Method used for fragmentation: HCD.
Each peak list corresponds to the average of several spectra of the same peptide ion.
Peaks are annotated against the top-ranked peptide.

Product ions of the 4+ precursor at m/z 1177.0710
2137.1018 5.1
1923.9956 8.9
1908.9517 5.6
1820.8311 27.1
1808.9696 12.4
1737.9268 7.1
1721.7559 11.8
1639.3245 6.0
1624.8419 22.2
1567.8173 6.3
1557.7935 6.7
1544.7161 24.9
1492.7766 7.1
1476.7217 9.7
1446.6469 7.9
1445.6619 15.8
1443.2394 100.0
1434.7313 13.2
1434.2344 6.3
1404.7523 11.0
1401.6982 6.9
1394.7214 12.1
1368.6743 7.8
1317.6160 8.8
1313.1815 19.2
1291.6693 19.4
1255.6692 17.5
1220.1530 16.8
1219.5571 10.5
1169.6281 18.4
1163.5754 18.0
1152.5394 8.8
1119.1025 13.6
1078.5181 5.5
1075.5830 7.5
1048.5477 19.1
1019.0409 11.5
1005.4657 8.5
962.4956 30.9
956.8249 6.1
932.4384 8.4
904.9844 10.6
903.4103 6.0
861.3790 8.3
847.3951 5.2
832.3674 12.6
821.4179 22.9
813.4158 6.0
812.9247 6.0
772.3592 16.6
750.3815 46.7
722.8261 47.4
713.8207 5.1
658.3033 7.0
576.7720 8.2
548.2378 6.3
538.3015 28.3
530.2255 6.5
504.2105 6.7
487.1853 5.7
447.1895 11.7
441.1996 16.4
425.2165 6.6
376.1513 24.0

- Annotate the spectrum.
  376.1513 PYD internal | 425.2165 y3 | 441.1996 PEVD internal | 447.1895 PYDA internal | 487.1853 b4-NH3 | 504.2105 b4 | 538.3015 y4 | 548.2378 PYDAT internal | 750.3815 y6 | 812.9247 y14(2+) | 813.4158 y14(2+) isotope | 821.4179 y7 | 861.3790 b15(2+) | 904.9844 y16(2+) | 962.4956 y17(2+) | 1019.0409 y18(2+) | 1048.5477 y9 | 1075.5830 y19(2+) | 1119.1025 y20(2+) | 1163.5754 y10 | 1169.6281 y21(2+) | 1220.1530 y22(2+) | 1255.6692 y23(2+) | 1291.6693 y11 | 1313.1815 y24(2+) | 1394.7214 y25(2+) | 1404.7523 y12 | 1434.2344 y26-H2O(2+) | 1434.7313 y26-NH3(2+) | 1443.2394 y26(2+) | 1476.7217 y40(3+) | 1492.7766 y27(2+) | 1567.8173 y13 | 1624.8419 y14 | 1721.7559 b15 | 1737.9268 y15 | 1808.9696 y16 | 1820.8311 b16 | 1923.9956 y17

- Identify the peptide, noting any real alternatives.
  {"YNPEVDTAPHSAFYEVPYDATTSLLDALGYIKDNLAPDLSYR": "99%"}

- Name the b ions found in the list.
  b4, b15 and b16.

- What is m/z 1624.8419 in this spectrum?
  m/z 1624.8419 is identified as y14, representing the last 14 residues (GYIKDNLAPDLSYR), charge 1+.

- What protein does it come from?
  Fumarate reductase iron-sulfur subunit (frdB, P0AC47), residues 14 to 55.

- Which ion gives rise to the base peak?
  It is y26(2+) at m/z 1443.2394: the last 26 residues (PYDATTSLLDALGYIKDNLAPDLSYR), charge 2+.